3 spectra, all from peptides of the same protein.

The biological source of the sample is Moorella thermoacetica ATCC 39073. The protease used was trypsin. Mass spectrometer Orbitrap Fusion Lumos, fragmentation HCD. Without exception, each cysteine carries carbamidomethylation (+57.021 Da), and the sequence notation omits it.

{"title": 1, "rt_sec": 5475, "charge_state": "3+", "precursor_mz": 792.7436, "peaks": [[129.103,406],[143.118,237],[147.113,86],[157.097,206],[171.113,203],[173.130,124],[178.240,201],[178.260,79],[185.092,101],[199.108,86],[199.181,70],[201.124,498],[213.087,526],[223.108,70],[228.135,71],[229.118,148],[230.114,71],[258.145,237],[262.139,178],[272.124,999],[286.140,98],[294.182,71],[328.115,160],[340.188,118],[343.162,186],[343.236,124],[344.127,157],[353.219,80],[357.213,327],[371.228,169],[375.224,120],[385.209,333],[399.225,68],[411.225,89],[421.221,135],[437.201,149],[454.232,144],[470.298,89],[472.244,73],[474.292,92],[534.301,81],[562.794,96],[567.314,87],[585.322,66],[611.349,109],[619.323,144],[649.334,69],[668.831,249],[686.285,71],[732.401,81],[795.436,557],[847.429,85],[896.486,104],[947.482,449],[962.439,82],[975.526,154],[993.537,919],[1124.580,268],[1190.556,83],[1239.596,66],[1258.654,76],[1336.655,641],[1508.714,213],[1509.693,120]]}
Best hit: GVDIISLGIGDPDMPTPSHVIDK (confidence 98%)
Annotation:
| m/z | ion |
|---|---|
| 272.124 | b3 |
| 993.537 | y9 |
| 1336.655 | y12 |
| 795.436 | y7 |
| 213.087 | internal DP |
| 201.124 | internal IS |
| 129.103 | a2 |
| 385.209 | b4 |
| 357.213 | y3-H2O |
| 1124.580 | y10 |
| 668.831 | y12++ |
| 258.145 | internal SLG |
| 143.118 | internal LG-CO |
| 1508.714 | y14 |
| 157.097 | b2 |
| 171.113 | internal LG |
| 343.162 | internal GIGD |
| 262.139 | y2 |
| 371.228 | internal ISLG |
| 328.115 | internal DPD |
| 344.127 | internal PDM |
| 975.526 | y9-H2O |
| 229.118 | internal DI |
| 619.323 | internal PTPSHV |
| 421.221 | internal PSHV |
| 173.130 | internal IS-CO |
| 375.224 | y3 |
| 611.349 | y5 |
| 896.486 | y8 |
| 185.092 | internal PS |
| 286.140 | internal IGD |
| 562.794 | y10++ |
| 474.292 | y4 |
| 567.314 | b6-H2O |
| 147.113 | y1 |
| 199.108 | internal PT |
| 534.301 | internal PSHVI |
| 228.135 | internal GIG |
| 649.334 | internal PSHVID |
| 585.322 | b6 |
| 1239.596 | y11 |

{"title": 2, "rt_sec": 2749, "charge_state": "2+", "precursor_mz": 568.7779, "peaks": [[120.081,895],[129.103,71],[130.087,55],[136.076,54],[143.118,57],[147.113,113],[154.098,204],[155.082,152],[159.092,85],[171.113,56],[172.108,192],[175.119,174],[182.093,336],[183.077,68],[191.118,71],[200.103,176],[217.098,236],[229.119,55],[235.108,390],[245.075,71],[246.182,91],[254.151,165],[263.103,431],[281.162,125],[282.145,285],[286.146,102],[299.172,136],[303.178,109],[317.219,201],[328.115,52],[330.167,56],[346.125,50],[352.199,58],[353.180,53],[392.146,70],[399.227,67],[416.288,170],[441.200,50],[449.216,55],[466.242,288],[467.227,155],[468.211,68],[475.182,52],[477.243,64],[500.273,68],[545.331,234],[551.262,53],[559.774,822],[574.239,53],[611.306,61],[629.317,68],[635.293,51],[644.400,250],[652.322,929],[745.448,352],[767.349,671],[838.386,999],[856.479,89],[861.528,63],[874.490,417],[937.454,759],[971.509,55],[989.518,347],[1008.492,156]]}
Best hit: QAVADWYQR (confidence 99%)
Annotation:
| m/z | ion |
|---|---|
| 838.386 | y6 |
| 652.322 | y4 |
| 559.774 | parent-H2O++ |
| 937.454 | y7 |
| 767.349 | y5 |
| 182.093 | b2-H2O |
| 466.242 | y3 |
| 282.145 | b3-NH3 |
| 172.108 | a2 |
| 200.103 | b2 |
| 175.119 | y1 |
| 1008.492 | y8 |
| 467.227 | b5-H2O |
| 299.172 | b3 |
| 281.162 | b3-H2O |
| 303.178 | y2 |
| 159.092 | imm W |
| 468.211 | b5-NH3 |
| 183.077 | b2-NH3 |
| 352.199 | b4-H2O |
| 143.118 | internal AV-CO |
| 171.113 | internal AV |
| 449.216 | y3-NH3 |
| 136.076 | imm Y |
| 353.180 | b4-NH3 |
| 635.293 | y4-NH3 |
Likely interfering peptide: FDETVEVAVK (2+, m/z 568.80): y1 147.113, y2 246.182, b2 263.103, y3 317.219, b3 392.146, y4 416.288, y5 545.331, y6 644.400, y7 745.448, y8 874.490, y9 989.518

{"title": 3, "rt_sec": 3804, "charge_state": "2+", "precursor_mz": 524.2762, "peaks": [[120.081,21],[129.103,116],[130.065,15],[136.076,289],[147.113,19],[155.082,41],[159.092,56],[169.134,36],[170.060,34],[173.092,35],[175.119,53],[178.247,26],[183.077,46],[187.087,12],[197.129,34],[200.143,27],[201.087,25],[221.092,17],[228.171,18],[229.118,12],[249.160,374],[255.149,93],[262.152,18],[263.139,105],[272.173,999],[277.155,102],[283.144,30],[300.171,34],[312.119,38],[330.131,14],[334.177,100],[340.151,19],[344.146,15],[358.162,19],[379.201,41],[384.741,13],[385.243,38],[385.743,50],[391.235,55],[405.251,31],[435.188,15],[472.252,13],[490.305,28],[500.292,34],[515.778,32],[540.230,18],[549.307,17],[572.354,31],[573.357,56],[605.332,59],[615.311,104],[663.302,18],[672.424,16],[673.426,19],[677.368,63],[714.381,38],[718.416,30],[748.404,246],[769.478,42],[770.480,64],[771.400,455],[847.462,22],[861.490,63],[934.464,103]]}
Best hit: LYGVDLDPR (confidence 99%)
Annotation:
| m/z | ion |
|---|---|
| 272.173 | y2 |
| 771.400 | y7 |
| 249.160 | a2 |
| 136.076 | imm Y |
| 615.311 | y5 |
| 934.464 | y8 |
| 277.155 | b2 |
| 334.177 | b3 |
| 255.149 | y2-NH3 |
| 175.119 | y1 |
| 714.381 | y6 |
| 221.092 | internal YG |
| 435.188 | internal YGVD |
| 344.146 | internal DLD |
| 229.118 | internal DL |
Likely interfering peptide: WLAGAGITMK (2+, m/z 524.29): y1 147.113, b2 300.171, y3 379.201, y5 549.307, y7 677.368, y8 748.404, y9 861.490

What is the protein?
LL-diaminopimelate aminotransferase (dapL, Q2RK33).

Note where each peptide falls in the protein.
GVDIISLGIGDPDMPTPSHVIDK (29-51), QAVADWYQR (75-83), LYGVDLDPR (84-92).

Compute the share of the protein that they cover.
That is 41 of 390 residues, so 11%.